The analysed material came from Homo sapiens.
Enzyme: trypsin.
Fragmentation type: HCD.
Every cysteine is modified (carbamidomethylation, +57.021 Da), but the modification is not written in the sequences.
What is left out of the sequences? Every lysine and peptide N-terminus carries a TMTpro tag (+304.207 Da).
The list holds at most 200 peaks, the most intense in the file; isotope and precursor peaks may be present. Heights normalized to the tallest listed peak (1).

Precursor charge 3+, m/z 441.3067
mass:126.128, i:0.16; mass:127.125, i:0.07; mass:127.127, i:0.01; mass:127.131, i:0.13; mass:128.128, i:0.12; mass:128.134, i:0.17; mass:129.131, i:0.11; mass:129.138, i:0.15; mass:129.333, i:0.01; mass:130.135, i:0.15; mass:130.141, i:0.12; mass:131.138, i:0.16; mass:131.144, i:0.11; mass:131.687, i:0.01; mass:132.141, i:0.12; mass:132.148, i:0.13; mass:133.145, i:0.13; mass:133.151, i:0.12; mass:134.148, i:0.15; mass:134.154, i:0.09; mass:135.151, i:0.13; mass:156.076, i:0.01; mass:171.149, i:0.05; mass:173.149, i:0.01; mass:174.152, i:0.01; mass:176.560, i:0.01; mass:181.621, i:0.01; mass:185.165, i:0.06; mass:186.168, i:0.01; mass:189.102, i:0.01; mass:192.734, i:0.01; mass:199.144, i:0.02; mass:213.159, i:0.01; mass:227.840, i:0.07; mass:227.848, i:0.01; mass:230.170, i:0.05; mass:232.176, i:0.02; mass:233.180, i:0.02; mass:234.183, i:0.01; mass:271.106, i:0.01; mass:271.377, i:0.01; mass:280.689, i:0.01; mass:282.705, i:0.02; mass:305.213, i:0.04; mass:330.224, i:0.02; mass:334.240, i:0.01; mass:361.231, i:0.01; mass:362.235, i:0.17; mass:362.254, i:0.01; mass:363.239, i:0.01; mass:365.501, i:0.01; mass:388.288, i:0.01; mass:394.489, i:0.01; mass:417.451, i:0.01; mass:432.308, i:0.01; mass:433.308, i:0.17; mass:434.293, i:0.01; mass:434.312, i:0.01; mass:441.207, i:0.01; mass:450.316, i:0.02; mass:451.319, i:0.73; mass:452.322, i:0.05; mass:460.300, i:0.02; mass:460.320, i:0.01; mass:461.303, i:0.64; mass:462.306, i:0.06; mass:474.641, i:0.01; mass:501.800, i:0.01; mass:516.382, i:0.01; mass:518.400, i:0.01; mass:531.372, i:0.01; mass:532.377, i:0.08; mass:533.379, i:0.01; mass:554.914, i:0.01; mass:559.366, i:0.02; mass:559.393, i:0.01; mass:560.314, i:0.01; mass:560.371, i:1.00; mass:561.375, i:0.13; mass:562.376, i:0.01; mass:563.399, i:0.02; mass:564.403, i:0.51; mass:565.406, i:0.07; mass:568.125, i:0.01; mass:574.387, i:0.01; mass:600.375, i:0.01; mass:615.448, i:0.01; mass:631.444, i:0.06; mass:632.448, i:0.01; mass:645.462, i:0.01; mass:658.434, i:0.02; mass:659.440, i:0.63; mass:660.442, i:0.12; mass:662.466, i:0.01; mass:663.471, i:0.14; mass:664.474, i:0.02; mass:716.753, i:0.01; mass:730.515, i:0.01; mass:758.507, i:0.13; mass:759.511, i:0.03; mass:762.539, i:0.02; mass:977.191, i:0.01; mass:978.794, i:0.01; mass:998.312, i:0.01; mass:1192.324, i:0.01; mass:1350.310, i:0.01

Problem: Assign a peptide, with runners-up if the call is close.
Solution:
* GVVVVIK	0.99

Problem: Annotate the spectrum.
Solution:
126.128  reporter ion
127.125  reporter ion
127.127  reporter ion
127.131  reporter ion
128.128  reporter ion
128.134  reporter ion
129.131  reporter ion
129.138  reporter ion
130.135  reporter ion
130.141  reporter ion
131.138  reporter ion
131.144  reporter ion
132.141  reporter ion
132.148  reporter ion
133.145  reporter ion
133.151  reporter ion
134.148  reporter ion
134.154  reporter ion
135.151  reporter ion
171.149  int. VV-CO
185.165  int. VI-CO
186.168  int. VI-CO iso1
199.144  int. VV
213.159  int. VI
282.705  y2++
305.213  intact tag
334.240  a1
362.235  b1
363.239  b1 iso1
433.308  a2
434.293  y1-NH3
434.312  a2 iso1
451.319  y1
452.322  y1 iso1
461.303  b2
462.306  b2 iso1
532.377  a3
533.379  a3 iso1
560.371  b3
561.375  b3 iso1
562.376  b3 iso2
564.403  y2
565.406  y2 iso1
631.444  a4
632.448  a4 iso1
645.462  y3-H2O
659.440  b4
660.442  b4 iso1
663.471  y3
664.474  y3 iso1
730.515  a5
758.507  b5
759.511  b5 iso1
762.539  y4

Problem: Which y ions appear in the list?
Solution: y1, y2, y3 and y4.

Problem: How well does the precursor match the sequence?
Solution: Against the calculated m/z of 441.3069, the error is -0.6 ppm.

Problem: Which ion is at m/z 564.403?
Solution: The signal at m/z 564.403 corresponds to y2, namely the last 2 residues (IK), charge 1+.